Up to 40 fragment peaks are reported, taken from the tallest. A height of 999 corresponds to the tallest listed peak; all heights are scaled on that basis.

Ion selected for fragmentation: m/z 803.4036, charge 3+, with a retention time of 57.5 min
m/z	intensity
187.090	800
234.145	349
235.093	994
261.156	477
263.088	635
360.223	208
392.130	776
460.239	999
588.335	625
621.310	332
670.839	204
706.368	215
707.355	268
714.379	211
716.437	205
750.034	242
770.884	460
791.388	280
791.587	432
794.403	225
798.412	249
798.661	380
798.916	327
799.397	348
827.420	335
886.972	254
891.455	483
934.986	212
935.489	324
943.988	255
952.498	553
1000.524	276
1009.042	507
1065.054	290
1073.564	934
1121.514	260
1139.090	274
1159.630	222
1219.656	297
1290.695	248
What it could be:
1. MMEIMTREVQTNDLKEVVNK [0.99]
Modified residues: none
Molecular formula: C100H174N28O34S3
Mass error: -0.8 ppm
Intensity explained: 49%
Backbone bonds with an ion: 11 of 19
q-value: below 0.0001
Neutral mass: 2407.189 Da
Order not fixed by the main ion series: T6-V9, T11-L14, E16-V17, N19-K20
Assignments:
187.090	800	unassigned
234.145	349	unassigned
235.093	994	a2
261.156	477	y2
263.088	635	b2
360.223	208	y3
392.130	776	b3
460.239	999	unassigned
588.335	625	y5
621.310	332	unassigned
670.839	204	unassigned
706.368	215	unassigned
707.355	268	unassigned
714.379	211	unassigned
716.437	205	y6
750.034	242	unassigned
770.884	460	unassigned
791.388	280	unassigned
791.587	432	unassigned
794.403	225	unassigned
798.412	249	unassigned
798.661	380	unassigned
798.916	327	unassigned
799.397	348	unassigned
827.420	335	unassigned
886.972	254	y15^2+
891.455	483	unassigned
934.986	212	unassigned
935.489	324	unassigned
943.988	255	y16-NH3^2+
952.498	553	y16^2+
1000.524	276	y17-NH3^2+
1009.042	507	y17^2+
1065.054	290	y18-NH3^2+
1073.564	934	y18^2+
1121.514	260	b9
1139.090	274	y19^2+
1159.630	222	y10
1219.656	297	unassigned
1290.695	248	unassigned

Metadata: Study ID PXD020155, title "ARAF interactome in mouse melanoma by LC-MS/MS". Organism of origin: Mus musculus. Recorded for this sample: strain: NRAS-mutated mouse melanoma cells; material: cultured melanoma cells; medium: HAM F-12 with 10% fetal bovine serum; extract: anti-ARAF immunoprecipitation, on-bead tryptic digest. Digestion of the proteins employed trypsin. Instrument: Q Exactive HF-X (fragmentation by HCD).